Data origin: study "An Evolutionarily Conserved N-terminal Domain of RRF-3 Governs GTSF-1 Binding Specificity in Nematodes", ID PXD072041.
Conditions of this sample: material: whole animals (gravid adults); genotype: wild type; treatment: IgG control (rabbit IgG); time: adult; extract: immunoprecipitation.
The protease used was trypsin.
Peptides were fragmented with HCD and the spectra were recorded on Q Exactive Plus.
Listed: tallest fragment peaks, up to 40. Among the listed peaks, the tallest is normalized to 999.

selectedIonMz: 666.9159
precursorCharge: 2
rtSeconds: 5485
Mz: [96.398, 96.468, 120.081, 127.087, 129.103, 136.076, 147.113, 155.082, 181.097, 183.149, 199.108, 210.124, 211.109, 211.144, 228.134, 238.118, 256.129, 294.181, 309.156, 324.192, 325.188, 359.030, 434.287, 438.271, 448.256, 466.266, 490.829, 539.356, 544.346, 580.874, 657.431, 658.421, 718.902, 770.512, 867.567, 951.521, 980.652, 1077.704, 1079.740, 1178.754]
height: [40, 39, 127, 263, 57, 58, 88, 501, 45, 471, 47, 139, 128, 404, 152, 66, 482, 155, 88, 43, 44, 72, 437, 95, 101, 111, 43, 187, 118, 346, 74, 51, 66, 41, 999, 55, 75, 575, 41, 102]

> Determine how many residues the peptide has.
13 residues in total.

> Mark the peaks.
127.087: a2, 129.103: y1-H2O, 147.113: y1, 155.082: b2, 181.097: internal-PT-H2O, 183.149: internal-PL-CO, 199.108: internal-PT, 211.144: internal-PL, 228.134: a3, 238.118: b3-H2O, 256.129: b3, 434.287: y8++, 438.271: a5, 448.256: b5-H2O, 466.266: b5, 490.829: y9++, 539.356: y10++, 544.346: y5, 580.874: y11-H2O++, 657.431: y6, 770.512: y7, 867.567: y8, 980.652: y9, 1077.704: y10, 1178.754: y11

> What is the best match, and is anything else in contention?
GPTPLPLIGNLLK
Match probability: 99%

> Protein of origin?
Cytochrome P450 (WBGene00091776, A0A2A6CPK6, Pristionchus pacificus), residues 149 to 161.

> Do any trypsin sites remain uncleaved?
No site was missed.